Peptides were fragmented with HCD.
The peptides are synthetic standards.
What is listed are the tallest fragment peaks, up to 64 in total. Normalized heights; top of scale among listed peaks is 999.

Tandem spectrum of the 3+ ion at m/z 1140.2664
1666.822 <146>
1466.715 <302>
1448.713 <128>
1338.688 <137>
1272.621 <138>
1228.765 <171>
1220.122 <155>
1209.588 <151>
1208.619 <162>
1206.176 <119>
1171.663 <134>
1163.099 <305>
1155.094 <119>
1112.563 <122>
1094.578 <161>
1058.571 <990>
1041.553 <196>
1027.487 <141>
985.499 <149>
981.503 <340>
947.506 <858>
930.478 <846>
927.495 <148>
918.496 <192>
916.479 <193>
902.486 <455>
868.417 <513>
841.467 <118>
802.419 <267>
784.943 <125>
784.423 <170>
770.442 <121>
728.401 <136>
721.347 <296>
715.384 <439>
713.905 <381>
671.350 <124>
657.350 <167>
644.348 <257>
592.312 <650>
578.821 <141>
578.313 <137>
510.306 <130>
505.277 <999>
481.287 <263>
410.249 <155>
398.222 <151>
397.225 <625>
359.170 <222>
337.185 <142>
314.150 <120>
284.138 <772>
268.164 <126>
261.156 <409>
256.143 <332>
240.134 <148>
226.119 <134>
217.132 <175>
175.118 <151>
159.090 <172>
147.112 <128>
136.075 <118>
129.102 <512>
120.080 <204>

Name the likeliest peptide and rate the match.
RGPVAYASQKPWLLNATVEENIIFESPFNK
Conf.: 99%

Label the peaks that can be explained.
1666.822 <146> y14
1466.715 <302> y12
1448.713 <128> y12-H2O
1338.688 <137> unassigned
1272.621 <138> unassigned
1228.765 <171> unassigned
1220.122 <155> unassigned
1209.588 <151> unassigned
1208.619 <162> y10
1206.176 <119> unassigned
1171.663 <134> unassigned
1163.099 <305> b21²⁺
1155.094 <119> unassigned
1112.563 <122> unassigned
1094.578 <161> y9
1058.571 <990> b10
1041.553 <196> b19²⁺
1027.487 <141> unassigned
985.499 <149> unassigned
981.503 <340> y8
947.506 <858> unassigned
930.478 <846> b9
927.495 <148> b17²⁺
918.496 <192> b17-H2O²⁺
916.479 <193> unassigned
902.486 <455> a9
868.417 <513> y7
841.467 <118> b15²⁺
802.419 <267> b8
784.943 <125> unassigned
784.423 <170> b8-H2O
770.442 <121> unassigned
728.401 <136> unassigned
721.347 <296> y6
715.384 <439> b7
713.905 <381> unassigned
671.350 <124> b12²⁺
657.350 <167> unassigned
644.348 <257> b6
592.312 <650> y5
578.821 <141> unassigned
578.313 <137> b11²⁺
510.306 <130> internal PWLL
505.277 <999> y4
481.287 <263> b5
410.249 <155> b4
398.222 <151> unassigned
397.225 <625> internal PWL
359.170 <222> internal PFN
337.185 <142> unassigned
314.150 <120> unassigned
284.138 <772> internal PW
268.164 <126> internal PVA
261.156 <409> y2
256.143 <332> internal PW-CO
240.134 <148> unassigned
226.119 <134> unassigned
217.132 <175> unassigned
175.118 <151> unassigned
159.090 <172> Imm-W
147.112 <128> y1
136.075 <118> Imm-Y
129.102 <512> y1-H2O
120.080 <204> Imm-F

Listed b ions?
b4, b5, b6, b7, b8, b9, b10, b11, b12, b15, b17, b19 and b21.

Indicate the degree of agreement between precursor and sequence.
We calculate m/z 1140.2647, so the error is +1.5 ppm.

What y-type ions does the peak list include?
y1, y2, y4, y5, y6, y7, y8, y9, y10, y12 and y14.

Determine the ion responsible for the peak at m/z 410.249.
You are looking at b4 at m/z 410.249, which corresponds to the first 4 residues (RGPV), charge 1+.